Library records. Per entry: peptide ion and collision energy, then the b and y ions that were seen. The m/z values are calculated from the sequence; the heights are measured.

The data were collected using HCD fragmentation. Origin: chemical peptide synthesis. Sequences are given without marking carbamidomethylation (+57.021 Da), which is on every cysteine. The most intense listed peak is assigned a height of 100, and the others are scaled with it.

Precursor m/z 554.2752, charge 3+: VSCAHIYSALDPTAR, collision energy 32
175.1190	9	y1
187.1077	5	b2
222.6319	17	y4++
246.1561	3	y2
280.1454	1	y5++
347.2037	6	y3
444.2565	100	y4
459.7105	1	b8++
553.7957	2	y10++
555.2344	10	b5
559.2834	22	y5
622.3251	4	y11++
657.8437	1	y12++
668.3185	12	b6
672.3675	9	y6
737.8590	5	y13++
743.4046	6	y7
781.3750	15	y14++
830.4366	10	y8
831.3818	6	b7
918.4138	5	b8
989.4509	10	b9
993.5000	12	y9
1106.5841	5	y10
1217.5619	2	b11

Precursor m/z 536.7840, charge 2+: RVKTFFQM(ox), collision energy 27
166.0532	96	y1
256.1768	9	b2
294.1118	42	y2
384.2718	24	b3
390.2318	11	b6++
441.1802	21	y3
454.2610	48	b7++
485.3195	15	b4
588.2487	8	y4
632.3879	49	b5
689.2963	6	y5
779.4563	98	b6
817.3913	5	y6
907.5148	100	b7

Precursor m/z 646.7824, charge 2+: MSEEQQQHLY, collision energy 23
182.0812	17	y1
219.0798	76	b2
295.1652	35	y2
348.1224	35	b3
408.7036	5	y6++
432.2242	84	y3
473.2249	8	y7++
477.1650	57	b4
499.7035	41	b8++
537.7462	54	y8++
556.2455	94	b9++
560.2827	65	y4
581.2622	87	y9++
605.2236	43	b5
688.3413	94	y5
733.2821	29	b6
816.3999	79	y6
861.3407	27	b7
945.4424	100	y7
998.3996	27	b8
1074.4851	87	y8
1111.4836	6	b9
1161.5171	83	y9

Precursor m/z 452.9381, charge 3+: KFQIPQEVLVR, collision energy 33
175.1190	48	y1
194.1394	2	y3++
243.6736	2	y4++
274.1874	29	y2
276.1707	9	b2
307.6867	3	b5++
387.2714	91	y3
404.2292	33	b3
420.7505	25	y7++
436.2372	2	b7++
486.3398	79	y4
517.3133	89	b4
614.3661	13	b5
615.3824	100	y5
742.4246	14	b6
743.4410	29	y6
840.4938	10	y7
871.4672	11	b7
970.5356	1	b8

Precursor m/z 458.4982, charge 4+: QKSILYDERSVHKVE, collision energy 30
148.0604	37	y1
247.1288	13	y2
256.6450	4	y4++
257.1608	7	b2
328.5138	19	y8+++
344.1928	12	b3
366.8561	1	y9+++
375.2238	21	y3
421.2106	18	y10+++
427.7458	6	y7++
457.2769	39	b4
492.2671	42	y8++
512.2827	9	y4
549.7805	69	y9++
567.3011	4	b9++
568.3090	4	y14+++
570.3610	12	b5
631.3122	100	y10++
687.8542	27	y11++

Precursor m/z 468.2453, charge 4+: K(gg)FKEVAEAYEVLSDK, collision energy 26
147.1128	16	y1
231.6316	11	y4++
262.1397	10	y2
281.1658	11	y5++
349.1718	67	y3
373.7134	3	b5++
409.2320	6	b6++
427.2187	4	y7++
462.2558	100	y4
473.7533	14	b7++
509.2718	41	b8++
518.3085	4	b3
561.3243	55	y5
590.8035	25	b9++
647.3511	11	b4
655.3248	34	b10++
690.3668	24	y6
746.4196	12	b5
817.4567	11	b6
853.4302	6	y7
924.4673	8	y8
946.4993	11	b7
1017.5364	31	b8
1180.5997	2	b9

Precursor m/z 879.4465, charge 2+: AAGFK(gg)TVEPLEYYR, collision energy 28
143.0815	2	b2
175.1190	6	y1
200.1030	6	b3
338.1823	7	y2
347.1714	6	b4
501.2456	16	y3
589.3093	24	b5
629.3273	3	b11++
630.2882	7	y4
690.3569	12	b6
706.3644	26	y10++
743.3723	3	y5
779.8986	12	y11++
789.4254	12	b7
808.4094	12	y12++
840.4250	93	y6
843.9279	6	y13++
918.4680	18	b8
969.4677	61	y7
1068.5360	58	y8
1128.6047	2	b10
1169.5837	100	y9
1257.6473	3	b11
1411.7216	21	y10
1420.7107	2	b12
1615.8115	2	y12

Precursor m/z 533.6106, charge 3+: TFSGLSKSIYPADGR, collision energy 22
232.1404	5	y2
249.1234	20	b2
258.1323	21	y5++
336.1554	2	b3
339.6639	8	y6++
418.2045	2	y4
461.2556	1	b9++
503.7694	1	y9++
515.2573	35	y5
542.7873	3	b10++
547.2855	5	y10++
603.8275	2	y11++
632.3383	11	y12++
675.8542	100	y13++
678.3206	8	y6
749.3884	3	y14++
791.4046	1	y7
808.4199	3	b8
878.4366	2	y8
921.5040	6	b9
1084.5674	3	b10

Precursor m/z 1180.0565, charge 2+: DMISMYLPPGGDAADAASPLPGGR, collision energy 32
175.1190	1	y1
247.0747	7	b2
360.1588	6	b3
386.2146	13	y4
447.1908	4	b4
578.2313	5	b5
596.3515	10	y6
683.3835	6	y7
704.8444	6	y16++
741.2946	11	b6
753.3708	80	y17++
754.4206	3	y8
809.9128	1	y18++
825.4577	21	y9
854.3787	3	b7
940.4847	3	y10
1011.5218	2	y11
1082.5588	12	y12
1254.6073	2	y14
1311.6288	13	y15
1408.6815	12	y16
1505.7343	100	y17
1618.8184	8	y18
1781.8817	3	y19

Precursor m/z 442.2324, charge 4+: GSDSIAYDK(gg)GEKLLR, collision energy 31
145.0608	11	b2
175.1190	11	y1
260.0877	3	b3
265.1947	1	y4++
288.2030	7	y2
347.1198	7	b4
358.2267	3	y6++
401.2871	8	y3
412.5629	2	y9+++
436.2420	2	y10+++
460.2038	3	b5
473.9367	1	y11+++
479.2956	35	y7++
529.3820	8	y4
536.8091	49	y8++
618.3408	66	y9++
653.8593	100	y10++
658.4246	4	y5
710.4014	11	y11++
715.4461	23	y6
753.9174	2	y12++
957.5840	3	y7
1072.6110	5	y8